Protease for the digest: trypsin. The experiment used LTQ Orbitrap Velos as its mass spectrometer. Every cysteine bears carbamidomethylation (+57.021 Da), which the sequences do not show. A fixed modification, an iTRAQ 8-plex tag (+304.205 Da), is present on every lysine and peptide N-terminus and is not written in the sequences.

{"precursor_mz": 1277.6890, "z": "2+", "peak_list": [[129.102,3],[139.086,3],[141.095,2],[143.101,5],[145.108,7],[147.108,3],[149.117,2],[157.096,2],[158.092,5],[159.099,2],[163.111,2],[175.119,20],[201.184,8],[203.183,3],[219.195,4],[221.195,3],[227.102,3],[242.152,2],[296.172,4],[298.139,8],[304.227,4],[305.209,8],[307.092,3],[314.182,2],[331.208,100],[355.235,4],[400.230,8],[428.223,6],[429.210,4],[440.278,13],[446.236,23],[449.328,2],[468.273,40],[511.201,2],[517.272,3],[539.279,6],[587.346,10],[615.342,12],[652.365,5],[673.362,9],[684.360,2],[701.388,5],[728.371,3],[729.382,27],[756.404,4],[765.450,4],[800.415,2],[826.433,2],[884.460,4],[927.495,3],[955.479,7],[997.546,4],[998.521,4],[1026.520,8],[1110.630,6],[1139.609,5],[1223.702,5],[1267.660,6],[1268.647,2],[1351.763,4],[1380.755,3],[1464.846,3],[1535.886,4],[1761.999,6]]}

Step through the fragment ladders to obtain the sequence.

Neutral precursor mass: 2553.363 Da, from m/z 1277.6890 at charge 2+.

y-ion series, C-terminus onward, starting at 19.018 (water plus a proton):
y1 175.119: +156.101 = R
y(n) 331.208: +156.089 = a gap, perhaps R, or G + V
y(n) 446.236: +115.028 = a mass that would fit D
y(n) 517.272: +71.036 = A
y(n) 673.362: +156.090 = a gap, perhaps R, or G + V
Remaining mass between the last y ion and MH+: 1881.01 = a gap, left open

For the b series, read from the N-terminus and start from a proton (1.007):
b1 468.273: +467.266 = Y with the terminal +304.21
b2 615.342: +147.069 = F
b3 729.382: +114.040 = N
b4 826.433: +97.051 = P
b5 955.479: +129.046 = E
b6 1026.520: +71.041 = A
b7 1139.609: +113.089 = L/I
b8 1267.660: +128.051 = Q
b9 1380.755: +113.095 = L/I

The complement of y 673.362 lies 501.26 from b 1380.755: a gap, left open

Sequence with mass gaps: YFNPEALQL<501.26><156.090>A<115.028><156.089>R. L stands for leucine or isoleucine, which have the same mass.

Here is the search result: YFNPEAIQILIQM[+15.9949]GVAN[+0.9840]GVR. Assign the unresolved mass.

501.26 = LIQM[+15.9949] (calculated 501.262)
156.090 = GV (calculated 156.090)
115.028 = N[+0.9840] (calculated 115.027)
156.089 = GV (calculated 156.090)
Total: 2553.357 Da calculated, 2553.363 Da from the precursor.

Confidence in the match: almost certain, 99%
Peak labels:
ion	m/z
internal GV-CO	129.102
internal GV	157.096
y1-NH3	158.092
y1	175.119
internal PE	227.102
internal PEA	298.139
y3-NH3	314.182
y3	331.208
internal IQI	355.235
y4-H2O	428.223
y4-NH3	429.210
a1	440.278
y4	446.236
b1	468.273
y5	517.272
internal PEAIQ	539.279
a2	587.346
b2	615.342
internal PEAIQI	652.365
y7	673.362
a3	701.388
b3	729.382
y14-NH3++	756.404
b4	826.433
y9-CH4SO	884.460
b5	955.479
y10-CH4SO	997.546
a6	998.521
b6	1026.520
y11-CH4SO	1110.630
b7	1139.609
y12-CH4SO	1223.702
b8	1267.660
y13-CH4SO	1351.763
b9	1380.755
y14-CH4SO	1464.846
y15-CH4SO	1535.886